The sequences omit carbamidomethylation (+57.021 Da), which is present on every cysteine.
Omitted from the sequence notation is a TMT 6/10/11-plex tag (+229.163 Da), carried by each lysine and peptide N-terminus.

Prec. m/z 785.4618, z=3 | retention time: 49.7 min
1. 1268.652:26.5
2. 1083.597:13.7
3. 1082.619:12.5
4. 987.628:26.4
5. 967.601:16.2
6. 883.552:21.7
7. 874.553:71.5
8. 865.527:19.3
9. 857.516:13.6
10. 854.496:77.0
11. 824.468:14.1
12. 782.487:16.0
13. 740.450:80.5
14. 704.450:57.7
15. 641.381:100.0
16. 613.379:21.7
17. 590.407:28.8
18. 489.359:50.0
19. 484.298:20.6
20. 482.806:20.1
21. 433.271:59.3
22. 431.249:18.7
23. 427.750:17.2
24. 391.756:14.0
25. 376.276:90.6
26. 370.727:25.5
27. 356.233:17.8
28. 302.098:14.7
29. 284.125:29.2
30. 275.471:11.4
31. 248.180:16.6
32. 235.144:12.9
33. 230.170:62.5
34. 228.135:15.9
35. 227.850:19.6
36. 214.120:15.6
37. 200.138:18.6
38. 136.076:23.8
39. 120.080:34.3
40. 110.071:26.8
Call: SGGPLVNLDGEVIGINTLK (99%)
Modifications: only the fixed ones
Elemental formula: C99[13C]8H182N24[15N]2O32
Theoretical neutral mass: 2353.3623 Da
Precursor error: +0.6 ppm
Share of listed intensity explained: 61%
Bonds covered: 12 of 18
Order not shown by the fragments: S1-G3, P4-L5, L8-D9, G10-E11, G14-I15
Assignments:
1. 1268.652:26.5 = b_11
2. 1083.597:13.7 = ?
3. 1082.619:12.5 = b_9
4. 987.628:26.4 = y_7
5. 967.601:16.2 = ?
6. 883.552:21.7 = ?
7. 874.553:71.5 = y_6
8. 865.527:19.3 = ?
9. 857.516:13.6 = ?
10. 854.496:77.0 = b_7
11. 824.468:14.1 = ?
12. 782.487:16.0 = ?
13. 740.450:80.5 = b_6
14. 704.450:57.7 = y_4
15. 641.381:100.0 = b_5
16. 613.379:21.7 = ?
17. 590.407:28.8 = y_3
18. 489.359:50.0 = y_2
19. 484.298:20.6 = ?
20. 482.806:20.1 = ?
21. 433.271:59.3 = ?
22. 431.249:18.7 = b_3
23. 427.750:17.2 = ?
24. 391.756:14.0 = ?
25. 376.276:90.6 = y_1
26. 370.727:25.5 = ?
27. 356.233:17.8 = ?
28. 302.098:14.7 = internal DGE
29. 284.125:29.2 = ?
30. 275.471:11.4 = ?
31. 248.180:16.6 = ?
32. 235.144:12.9 = ?
33. 230.170:62.5 = tag ion
34. 228.135:15.9 = internal NL
35. 227.850:19.6 = ?
36. 214.120:15.6 = internal VN
37. 200.138:18.6 = internal NL-CO
38. 136.076:23.8 = ?
39. 120.080:34.3 = ?
40. 110.071:26.8 = ?

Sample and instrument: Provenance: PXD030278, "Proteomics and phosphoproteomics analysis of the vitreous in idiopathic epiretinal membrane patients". Material from Homo sapiens was analysed. Conditions of this sample: material: vitreous humor. Proteins were subjected to digestion with trypsin. The spectra come from Orbitrap Exploris 480, and fragmentation was by HCD.